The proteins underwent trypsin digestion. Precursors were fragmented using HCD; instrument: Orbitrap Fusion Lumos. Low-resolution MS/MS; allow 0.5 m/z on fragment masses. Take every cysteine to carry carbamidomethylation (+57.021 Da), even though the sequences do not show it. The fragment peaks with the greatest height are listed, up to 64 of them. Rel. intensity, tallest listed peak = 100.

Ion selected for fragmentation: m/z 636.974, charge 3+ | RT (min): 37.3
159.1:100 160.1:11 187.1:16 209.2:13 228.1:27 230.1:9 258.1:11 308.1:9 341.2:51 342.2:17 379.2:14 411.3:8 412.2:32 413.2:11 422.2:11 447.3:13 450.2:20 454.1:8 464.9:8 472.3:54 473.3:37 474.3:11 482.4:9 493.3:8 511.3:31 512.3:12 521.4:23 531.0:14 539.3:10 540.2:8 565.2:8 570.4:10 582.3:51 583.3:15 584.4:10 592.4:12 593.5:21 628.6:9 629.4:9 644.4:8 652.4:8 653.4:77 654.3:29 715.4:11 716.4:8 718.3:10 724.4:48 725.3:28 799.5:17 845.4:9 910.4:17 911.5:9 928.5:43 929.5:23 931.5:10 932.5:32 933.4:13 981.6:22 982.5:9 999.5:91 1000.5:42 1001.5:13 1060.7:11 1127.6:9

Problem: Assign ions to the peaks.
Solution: 159.1 is Imm-W, 187.1 is y2-NH3, 341.2 is y3, 412.2 is y4, 413.2 is y4 isotope, 464.9 is b9++, 482.4 is b5, 493.3 is y5-H2O, 511.3 is y5, 512.3 is y5 isotope, 582.3 is y6, 593.5 is b11++, 652.4 is b7-H2O, 653.4 is y7, 654.3 is y7 isotope, 724.4 is y8, 725.3 is y8 isotope, 799.5 is b8, 910.4 is y9, 911.5 is y9 isotope, 928.5 is b9, 929.5 is b9 isotope, 981.6 is y10, 982.5 is y10 isotope, 999.5 is b10, 1000.5 is b10 isotope

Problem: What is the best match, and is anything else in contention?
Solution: APAIETSEEAWAAAVAHAN (confident)

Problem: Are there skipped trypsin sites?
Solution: None present.